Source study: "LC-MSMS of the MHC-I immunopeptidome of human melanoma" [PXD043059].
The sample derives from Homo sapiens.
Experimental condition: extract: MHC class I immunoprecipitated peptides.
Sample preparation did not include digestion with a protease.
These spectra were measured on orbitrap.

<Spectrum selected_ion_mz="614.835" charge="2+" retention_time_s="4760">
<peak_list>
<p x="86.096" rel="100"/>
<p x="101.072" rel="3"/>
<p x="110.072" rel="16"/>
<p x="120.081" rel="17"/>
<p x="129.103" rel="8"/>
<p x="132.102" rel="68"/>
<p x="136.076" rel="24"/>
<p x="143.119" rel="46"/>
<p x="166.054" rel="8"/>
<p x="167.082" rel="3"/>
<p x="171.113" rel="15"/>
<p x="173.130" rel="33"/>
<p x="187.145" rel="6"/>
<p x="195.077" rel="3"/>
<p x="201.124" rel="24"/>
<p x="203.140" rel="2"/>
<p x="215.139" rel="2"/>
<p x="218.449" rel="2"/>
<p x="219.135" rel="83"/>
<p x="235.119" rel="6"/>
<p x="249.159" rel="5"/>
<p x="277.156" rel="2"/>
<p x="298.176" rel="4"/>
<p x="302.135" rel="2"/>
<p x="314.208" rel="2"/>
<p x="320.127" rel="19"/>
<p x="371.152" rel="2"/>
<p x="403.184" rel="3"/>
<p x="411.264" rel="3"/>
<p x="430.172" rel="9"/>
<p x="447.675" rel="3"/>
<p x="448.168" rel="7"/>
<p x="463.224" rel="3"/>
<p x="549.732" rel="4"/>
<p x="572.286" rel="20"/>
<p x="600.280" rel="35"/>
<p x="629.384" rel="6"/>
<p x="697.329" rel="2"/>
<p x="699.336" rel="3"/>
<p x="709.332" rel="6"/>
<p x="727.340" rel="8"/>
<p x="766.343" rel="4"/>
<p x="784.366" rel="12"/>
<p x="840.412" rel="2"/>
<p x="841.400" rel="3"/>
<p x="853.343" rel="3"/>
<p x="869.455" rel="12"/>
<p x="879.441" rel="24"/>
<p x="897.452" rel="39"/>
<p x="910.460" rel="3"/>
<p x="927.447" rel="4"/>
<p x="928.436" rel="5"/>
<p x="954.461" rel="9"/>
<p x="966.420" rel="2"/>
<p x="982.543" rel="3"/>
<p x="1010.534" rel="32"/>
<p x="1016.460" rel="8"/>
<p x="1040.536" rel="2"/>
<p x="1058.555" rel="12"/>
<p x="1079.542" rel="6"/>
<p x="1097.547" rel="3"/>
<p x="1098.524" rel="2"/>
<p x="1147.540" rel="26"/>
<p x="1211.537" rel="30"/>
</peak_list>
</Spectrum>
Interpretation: AVYEHPSILSL
Estimated probability: 0.99
Mods: none
Chemical formula: C57H89N13O17
Calculated mass: 1227.6499 Da
Cleavages seen: 8 of 10
Protein: Biotinidase (BTD, P43251)
Location: 61-71
Protein's organism: Homo sapiens
Observed mass: 1227.655 Da
Residues whose order the peaks leave open: A1-V2, Y3-E4
Peak identities: 86.096 = immonium L/I; 110.072 = immonium H; 132.102 = y1; 136.076 = immonium Y; 143.119 = a2; 171.113 = b2; 201.124 = y2-18; 219.135 = y2; 235.119 = internal HP; 298.176 = internal PSI; 314.208 = y3-18; 411.264 = internal PSIL; 430.172 = internal YEH; 463.224 = b4; 572.286 = a5; 600.280 = b5; 629.384 = y6; 697.329 = b6; 784.366 = b7; 869.455 = a8; 879.441 = b8-18; 897.452 = b8; 982.543 = a9; 1010.534 = b9; 1040.536 = y9-18; 1058.555 = y9